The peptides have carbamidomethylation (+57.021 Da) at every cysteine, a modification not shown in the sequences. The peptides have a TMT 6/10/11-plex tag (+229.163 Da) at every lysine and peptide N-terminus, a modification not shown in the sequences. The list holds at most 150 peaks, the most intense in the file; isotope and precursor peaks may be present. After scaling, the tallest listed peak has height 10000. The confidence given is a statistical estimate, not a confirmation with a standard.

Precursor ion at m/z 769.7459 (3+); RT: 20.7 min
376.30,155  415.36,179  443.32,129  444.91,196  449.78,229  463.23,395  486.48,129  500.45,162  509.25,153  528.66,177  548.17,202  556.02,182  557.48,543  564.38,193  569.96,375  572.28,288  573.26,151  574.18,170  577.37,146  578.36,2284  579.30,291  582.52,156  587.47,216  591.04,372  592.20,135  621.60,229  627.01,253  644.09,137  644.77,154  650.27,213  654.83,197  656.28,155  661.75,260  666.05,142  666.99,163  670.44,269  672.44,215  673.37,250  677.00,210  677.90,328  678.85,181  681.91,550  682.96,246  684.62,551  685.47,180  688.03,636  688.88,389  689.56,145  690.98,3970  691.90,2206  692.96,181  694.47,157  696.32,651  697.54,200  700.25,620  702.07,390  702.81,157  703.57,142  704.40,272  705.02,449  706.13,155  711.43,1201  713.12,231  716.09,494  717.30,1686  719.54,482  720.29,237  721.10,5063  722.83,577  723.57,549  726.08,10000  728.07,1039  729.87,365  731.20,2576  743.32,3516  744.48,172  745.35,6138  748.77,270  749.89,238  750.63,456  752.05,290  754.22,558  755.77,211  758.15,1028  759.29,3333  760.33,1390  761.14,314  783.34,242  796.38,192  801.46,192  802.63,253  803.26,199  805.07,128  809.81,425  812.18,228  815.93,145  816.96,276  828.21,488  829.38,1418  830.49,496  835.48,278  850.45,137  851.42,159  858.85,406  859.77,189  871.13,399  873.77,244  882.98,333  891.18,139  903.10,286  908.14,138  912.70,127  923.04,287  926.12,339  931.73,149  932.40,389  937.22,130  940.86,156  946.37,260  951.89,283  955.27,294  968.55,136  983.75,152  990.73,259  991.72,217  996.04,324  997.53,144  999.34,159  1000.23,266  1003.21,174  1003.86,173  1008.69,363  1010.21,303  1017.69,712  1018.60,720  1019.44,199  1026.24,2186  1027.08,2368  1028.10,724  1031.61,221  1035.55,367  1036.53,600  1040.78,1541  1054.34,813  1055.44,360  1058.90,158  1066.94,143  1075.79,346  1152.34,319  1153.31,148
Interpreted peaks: 759.29 -> y8, 1152.34 -> y11 +PES(ph), 711.43 -> y13^2 +IR, 829.38 -> b3 +KLE, 578.36 -> b6^2 +GIR, 1054.34 -> y11-H3PO4, 726.08 -> b9-H3PO4^2, 809.81 -> b11-H3PO4^2, 690.98 -> y14-H3PO4^2 or b8^2, 731.20 -> y14-NH3^2 or y14-H2O^2, 760.33 -> y8 M+1, 830.49 -> b3 M+1, 1153.31 -> y11 M+1
Best candidate: KLEGIRPES(ph)PAQGSGSR, very strong
Modifications: phosphorylation on S9; Elemental formula: C89[13C]8H166N27[15N]2O33P; Calculated monoisotopic mass: 2306.2150 Da; Mass error: +0.4 ppm; Backbone bonds with an ion: 4 of 16; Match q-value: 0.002; Taxon: Homo sapiens; Neutral mass: 2306.216 Da; Order not shown by the fragments: K1-E3, I5-R6, P7-S9, P10-R17

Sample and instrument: Species of origin: Homo sapiens. The sample: strain: HEK293T; material: cells; extract: phosphopeptide enrichment (Fe-NTA); fraction: 6. The peptides come from proteins digested with trypsin. Run on Orbitrap Fusion Lumos, fragmented with CID. Fragments were measured at unit resolution, so match them within 0.5 m/z.